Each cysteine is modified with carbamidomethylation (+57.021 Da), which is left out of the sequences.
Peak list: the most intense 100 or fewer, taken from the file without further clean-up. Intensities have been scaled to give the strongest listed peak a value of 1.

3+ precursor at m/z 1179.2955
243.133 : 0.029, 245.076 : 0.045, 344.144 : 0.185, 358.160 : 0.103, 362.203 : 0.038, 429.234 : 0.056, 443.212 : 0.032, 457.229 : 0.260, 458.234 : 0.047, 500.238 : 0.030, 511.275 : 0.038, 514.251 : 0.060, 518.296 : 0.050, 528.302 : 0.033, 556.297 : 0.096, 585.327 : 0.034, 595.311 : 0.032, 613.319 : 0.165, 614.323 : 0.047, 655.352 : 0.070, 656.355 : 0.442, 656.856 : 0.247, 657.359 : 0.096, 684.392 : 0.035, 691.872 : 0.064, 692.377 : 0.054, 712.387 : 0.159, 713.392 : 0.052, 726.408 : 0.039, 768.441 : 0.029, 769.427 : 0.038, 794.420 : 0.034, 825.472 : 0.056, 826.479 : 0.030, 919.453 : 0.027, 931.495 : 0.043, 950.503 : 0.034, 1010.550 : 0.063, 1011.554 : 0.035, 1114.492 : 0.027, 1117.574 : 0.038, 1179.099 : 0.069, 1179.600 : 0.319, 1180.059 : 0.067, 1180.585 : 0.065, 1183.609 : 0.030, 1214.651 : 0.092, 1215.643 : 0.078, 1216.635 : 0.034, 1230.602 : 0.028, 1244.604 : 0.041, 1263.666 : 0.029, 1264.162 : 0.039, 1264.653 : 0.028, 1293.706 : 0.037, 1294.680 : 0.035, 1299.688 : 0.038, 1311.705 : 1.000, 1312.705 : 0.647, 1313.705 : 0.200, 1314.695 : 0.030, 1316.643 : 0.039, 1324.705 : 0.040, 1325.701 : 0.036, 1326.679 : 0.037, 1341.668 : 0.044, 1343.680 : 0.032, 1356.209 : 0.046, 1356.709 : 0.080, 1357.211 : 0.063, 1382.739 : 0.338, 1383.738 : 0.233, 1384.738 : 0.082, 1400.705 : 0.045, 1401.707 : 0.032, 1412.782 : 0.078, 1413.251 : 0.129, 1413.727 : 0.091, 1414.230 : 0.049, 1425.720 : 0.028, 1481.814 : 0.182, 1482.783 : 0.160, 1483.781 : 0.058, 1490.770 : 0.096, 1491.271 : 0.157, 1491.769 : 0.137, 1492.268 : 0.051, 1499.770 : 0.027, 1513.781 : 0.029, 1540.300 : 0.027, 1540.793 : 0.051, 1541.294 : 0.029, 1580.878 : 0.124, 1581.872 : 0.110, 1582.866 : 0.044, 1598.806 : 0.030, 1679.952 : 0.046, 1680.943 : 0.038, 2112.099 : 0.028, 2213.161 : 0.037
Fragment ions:
  362.203 y(3)
  518.296 y(5)
  655.352 y(6)
  768.441 y(7)
  931.495 y(8)
  1214.651 y(11)
  1311.705 y(12)
  656.355 y(12) 2+
  1382.739 y(13)
  691.872 y(13) 2+
  1481.814 y(14)
  1580.878 y(15)
  1679.952 y(16)
  1263.666 y(24) 2+
  1356.209 y(26) 2+
  344.144 b(3)
  457.229 b(4)
  556.297 b(5)
  613.319 b(6)
  712.387 b(7)
  825.472 b(8)
  1010.550 b(10)
  1324.705 b(13)
  1293.706 y(12)-H2O
  1294.680 y(12)-NH3
  595.311 b(6)-H2O
  429.234 a(4)
  528.302 a(5)
  585.327 a(6)
  684.392 a(7)
  243.133 internal-EL
  245.076 internal-DE
  358.160 internal-DEL
  657.359 internal-PPSVYL
  458.234 b(4) iso1
  614.323 b(6) iso1
  656.856 y(12) 2+ iso1
  692.377 y(13) 2+ iso1
  713.392 b(7) iso1
  826.479 b(8) iso1
  1011.554 b(10) iso1
  1264.162 y(24) 2+ iso1
  1264.653 y(24) 2+ iso2
  1312.705 y(12) iso1
  1313.705 y(12) iso2
  1325.701 b(13) iso1
  1356.709 y(26) 2+ iso1
  1357.211 y(26) 2+ iso2
  1383.738 y(13) iso1
  1384.738 y(13) iso2
  1581.872 y(15) iso1
  1582.866 y(15) iso2
  1680.943 y(16) iso1
ID: VDELVGVLNASNITSNTEVVVAPPSVYLHGVSQK (confidence 0.99)
Calculated mass: 3534.8570 Da
Precursor error: +2.2 ppm
Bonds covered: 19 of 33
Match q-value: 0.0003
Protein: glyceraldehyde-3-phosphate dehydrogenase (phosphorylating) (TPI/GAP, D7FP79)
Residues: 21-54
Observed mass: 3534.865 Da
Order not fixed by the main ion series: V1-E3, N9-A10, S11-I13, T14-E18, P24-V26, G30-V31, S32-K34

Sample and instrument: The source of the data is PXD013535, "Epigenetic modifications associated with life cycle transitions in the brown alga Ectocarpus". Organism of origin: Ectocarpus siliculosus. Proteolysis was carried out with trypsin. The peptide ions were fragmented by HCD; the mass spectrometer was Q Exactive HF-X.